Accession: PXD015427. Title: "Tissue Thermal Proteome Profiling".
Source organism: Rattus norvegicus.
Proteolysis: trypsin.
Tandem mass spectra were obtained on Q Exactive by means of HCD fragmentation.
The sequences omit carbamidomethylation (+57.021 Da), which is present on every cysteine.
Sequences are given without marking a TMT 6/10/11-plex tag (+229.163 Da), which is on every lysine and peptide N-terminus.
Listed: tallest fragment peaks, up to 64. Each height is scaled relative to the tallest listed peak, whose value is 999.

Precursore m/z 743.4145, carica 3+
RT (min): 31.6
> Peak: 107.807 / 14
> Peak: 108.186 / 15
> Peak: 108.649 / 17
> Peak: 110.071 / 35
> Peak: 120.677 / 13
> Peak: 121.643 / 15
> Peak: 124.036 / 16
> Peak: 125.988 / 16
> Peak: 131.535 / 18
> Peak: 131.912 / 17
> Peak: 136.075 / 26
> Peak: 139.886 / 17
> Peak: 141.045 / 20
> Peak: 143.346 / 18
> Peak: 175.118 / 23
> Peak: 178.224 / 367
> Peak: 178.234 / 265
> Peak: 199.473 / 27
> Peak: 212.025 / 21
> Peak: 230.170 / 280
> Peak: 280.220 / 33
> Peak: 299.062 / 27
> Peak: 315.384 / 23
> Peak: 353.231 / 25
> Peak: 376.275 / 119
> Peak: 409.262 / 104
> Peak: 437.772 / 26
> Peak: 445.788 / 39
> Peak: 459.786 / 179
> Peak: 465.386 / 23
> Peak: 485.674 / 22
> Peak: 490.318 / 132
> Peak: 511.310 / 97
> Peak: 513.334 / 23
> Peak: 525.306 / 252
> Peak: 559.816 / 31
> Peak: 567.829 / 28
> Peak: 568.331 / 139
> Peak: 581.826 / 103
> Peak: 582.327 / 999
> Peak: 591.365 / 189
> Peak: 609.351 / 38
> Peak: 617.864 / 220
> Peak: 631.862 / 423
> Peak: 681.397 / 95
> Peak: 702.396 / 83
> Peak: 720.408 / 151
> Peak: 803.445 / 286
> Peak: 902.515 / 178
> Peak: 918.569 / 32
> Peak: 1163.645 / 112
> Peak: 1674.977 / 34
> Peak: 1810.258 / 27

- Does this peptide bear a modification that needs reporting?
  Modified: yes (oxidation on M9).

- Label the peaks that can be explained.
  230.170 (whole tag), 376.275 (y1), 409.262 (b3^2), 459.786 (b4^2), 490.318 (y2), 525.306 (b5^2), 582.327 (b6^2), 591.365 (y3), 631.862 (b7^2), 681.397 (b8^2), 702.396 (y4-H2O), 720.408 (y4), 803.445 (y5-CH4SO), 902.515 (y6-CH4SO), 918.569 (b4), 1163.645 (b6)

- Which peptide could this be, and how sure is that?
  KTETMNVVM(ox)ETNK (99%)

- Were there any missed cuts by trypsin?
  Cleavage did not occur after K1; the total is 1.

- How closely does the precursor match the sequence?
  The theoretical value, m/z 743.4126, yields a relative error of +2.5 ppm.

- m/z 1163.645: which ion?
  The ion at m/z 1163.645 is b6, corresponding to the first 6 residues (KTETMN), charge 1+.